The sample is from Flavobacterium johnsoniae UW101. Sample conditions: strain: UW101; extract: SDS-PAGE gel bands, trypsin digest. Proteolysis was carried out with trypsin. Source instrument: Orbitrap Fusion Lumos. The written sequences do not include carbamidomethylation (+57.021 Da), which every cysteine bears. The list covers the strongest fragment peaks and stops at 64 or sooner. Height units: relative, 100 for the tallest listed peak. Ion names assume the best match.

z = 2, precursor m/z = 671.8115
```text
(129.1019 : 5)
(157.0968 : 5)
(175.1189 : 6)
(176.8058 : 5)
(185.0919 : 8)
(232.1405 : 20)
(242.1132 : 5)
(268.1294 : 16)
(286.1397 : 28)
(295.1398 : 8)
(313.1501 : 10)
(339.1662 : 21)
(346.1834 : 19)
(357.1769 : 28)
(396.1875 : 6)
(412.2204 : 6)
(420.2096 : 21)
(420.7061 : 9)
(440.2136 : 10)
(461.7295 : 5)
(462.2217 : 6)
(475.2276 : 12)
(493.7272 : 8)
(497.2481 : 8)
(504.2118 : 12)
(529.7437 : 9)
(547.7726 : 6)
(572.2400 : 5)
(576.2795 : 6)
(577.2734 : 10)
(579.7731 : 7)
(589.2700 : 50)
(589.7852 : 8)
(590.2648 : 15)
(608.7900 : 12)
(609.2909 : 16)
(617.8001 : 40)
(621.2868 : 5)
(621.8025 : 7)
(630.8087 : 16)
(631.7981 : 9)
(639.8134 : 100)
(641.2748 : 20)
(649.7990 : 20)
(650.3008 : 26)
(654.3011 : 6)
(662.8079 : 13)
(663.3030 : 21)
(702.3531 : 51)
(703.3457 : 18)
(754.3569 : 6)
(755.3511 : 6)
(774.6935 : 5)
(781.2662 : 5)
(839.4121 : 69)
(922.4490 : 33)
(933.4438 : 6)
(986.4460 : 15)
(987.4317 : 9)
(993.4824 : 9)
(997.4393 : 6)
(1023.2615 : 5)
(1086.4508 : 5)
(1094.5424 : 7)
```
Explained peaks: 639.8134 precursor-CH4SO 2+ | 839.4121 y7 | 702.3531 y6 | 589.2700 y5 | 922.4490 y8-CH4SO | 357.1769 b4 | 286.1397 b3 | 420.2096 y7 2+ | 663.3030 precursor-NH3 2+ | 339.1662 b4-H2O | 232.1405 y2 | 641.2748 b6 | 346.1834 y3 | 268.1294 b3-H2O | 986.4460 y8 | 662.8079 precursor-H2O 2+ | 504.2118 b5 | 475.2276 y4 | 577.2734 b6-CH4SO | 440.2136 b5-CH4SO | 993.4824 y9-CH4SO | 185.0919 b2 | 493.7272 y8 2+ | 579.7731 y10 2+ | 933.4438 b9-CH4SO | 175.1189 y1 | 547.7726 y10-CH4SO 2+ | 997.4393 b9 | 754.3569 b7 | 157.0968 a2 | 572.2400 y5-NH3 | 461.7295 y8-CH4SO 2+
Potential peptides:
1) [+26.0157]-TGTAM[+15.9949]HINENGR (0.85)
Modifications: an acetaldehyde adduct on the N-terminus and oxidation on M5
Error: -0.8 ppm
Backbone bonds with an ion: 10 of 11
From protein: YD repeat protein (Fjoh_0606, A5FMC0)
Neutral mass: 1341.608 Da
Order taken from the database: T1-G2